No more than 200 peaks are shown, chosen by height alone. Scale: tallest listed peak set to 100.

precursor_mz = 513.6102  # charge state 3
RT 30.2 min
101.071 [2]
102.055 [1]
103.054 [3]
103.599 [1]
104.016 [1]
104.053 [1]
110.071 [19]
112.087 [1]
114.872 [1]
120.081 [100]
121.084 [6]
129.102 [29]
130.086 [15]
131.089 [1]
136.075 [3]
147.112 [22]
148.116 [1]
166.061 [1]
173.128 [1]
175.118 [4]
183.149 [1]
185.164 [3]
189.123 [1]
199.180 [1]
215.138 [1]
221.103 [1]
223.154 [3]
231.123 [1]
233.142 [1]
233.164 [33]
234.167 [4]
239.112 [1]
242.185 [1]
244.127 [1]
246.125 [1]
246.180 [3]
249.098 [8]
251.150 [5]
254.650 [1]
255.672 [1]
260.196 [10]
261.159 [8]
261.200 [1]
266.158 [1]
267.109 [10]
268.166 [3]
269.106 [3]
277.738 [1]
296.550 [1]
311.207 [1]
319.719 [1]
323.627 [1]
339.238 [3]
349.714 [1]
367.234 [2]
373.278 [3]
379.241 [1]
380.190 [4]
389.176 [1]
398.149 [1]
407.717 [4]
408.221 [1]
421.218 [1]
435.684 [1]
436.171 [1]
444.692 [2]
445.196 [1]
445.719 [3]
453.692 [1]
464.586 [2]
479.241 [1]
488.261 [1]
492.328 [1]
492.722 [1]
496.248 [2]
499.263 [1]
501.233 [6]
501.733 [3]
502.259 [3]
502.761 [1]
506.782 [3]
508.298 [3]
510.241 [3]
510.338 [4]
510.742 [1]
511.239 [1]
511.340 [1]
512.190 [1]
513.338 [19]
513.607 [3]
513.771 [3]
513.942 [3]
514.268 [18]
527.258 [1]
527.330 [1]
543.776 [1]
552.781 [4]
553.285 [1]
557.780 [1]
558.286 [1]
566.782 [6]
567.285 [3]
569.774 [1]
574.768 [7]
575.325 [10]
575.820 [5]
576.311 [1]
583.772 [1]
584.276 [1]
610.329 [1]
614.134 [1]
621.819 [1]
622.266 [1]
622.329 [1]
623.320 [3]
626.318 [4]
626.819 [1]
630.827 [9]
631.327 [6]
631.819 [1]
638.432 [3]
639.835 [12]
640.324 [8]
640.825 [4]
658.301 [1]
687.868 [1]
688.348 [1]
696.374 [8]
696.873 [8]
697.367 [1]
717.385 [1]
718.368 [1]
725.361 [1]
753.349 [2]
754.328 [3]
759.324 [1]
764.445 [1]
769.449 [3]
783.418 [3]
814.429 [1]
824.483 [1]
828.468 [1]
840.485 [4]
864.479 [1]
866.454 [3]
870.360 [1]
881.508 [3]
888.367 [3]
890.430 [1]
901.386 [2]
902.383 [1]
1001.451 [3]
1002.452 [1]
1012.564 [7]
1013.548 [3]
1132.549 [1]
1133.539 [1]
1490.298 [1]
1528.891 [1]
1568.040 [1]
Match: FLEHMQDKHIIK
Assignment confidence: very strong, 99%
Explained intensity: 65%; Bonds covered: 9 of 11; From protein: Cilia- and flagella- associated protein 210 (CFAP210, Q0VFZ6); Location: 272-283; Protein's organism: Homo sapiens
Assignments:
y(1)+: 147.112
y(2)+: 260.196
y(3)+: 373.278
y(4)+: 510.338
y(4)++: 255.672
y(5)+: 638.432
y(5)++: 319.719
y(7)+: 881.508
y(8)+: 1012.564
y(8)++: 506.782
y(10)++: 639.835
y(11)++: 696.374
y(11)+++: 464.586
b(2)+: 261.159
b(4)+: 527.258
b(5)+: 658.301
b(7)+: 901.386
b(9)++: 583.772
b(10)++: 640.324
y(1)-H2O+: 129.102
y(1)-NH3+: 130.086
y(2)-H2O+: 242.185
y(4)-H2O+: 492.328
y(5)-NH3++: 311.207
y(7)-NH3+: 864.479
y(10)-H2O++: 630.827
y(11)-NH3++: 687.868
b(9)-H2O++: 574.768
b(11)-NH3++: 688.348
a(2)+: 233.164
a(4)+: 499.263
prec+++: 513.607
int(HI-CO): 223.154
int(EH-CO): 239.112
int(DK): 244.127
int(EH-H2O): 249.098
int(HI): 251.150
int(KH): 266.158
int(EH): 267.109
int(HM): 269.106
int(KHI): 379.241
int(LEH): 380.190
int(EHM): 398.149
int(HMQD): 512.190
Q immonium: 101.071
E immonium: 102.055
M immonium: 104.053
H immonium: 110.071
F immonium: 120.081
F immonium M+1: 121.084
y(1)-NH3+ M+1: 131.089
y(1)+ M+1: 148.116
a(2)+ M+1: 234.167
y(2)+ M+1: 261.200
y(4)+ M+1: 511.340
prec+++ M+1: 513.942
b(9)++ M+1: 584.276
y(10)-H2O++ M+1: 631.327
b(10)++ M+1: 640.825
y(11)++ M+1: 696.873
b(7)+ M+1: 902.383

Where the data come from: Taxonomy: Homo sapiens. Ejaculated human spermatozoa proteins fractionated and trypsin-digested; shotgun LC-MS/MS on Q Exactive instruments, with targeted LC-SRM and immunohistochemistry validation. Experimental condition: material: ejaculated spermatozoa. Digestion protease: trypsin. Peptides were fragmented with HCD.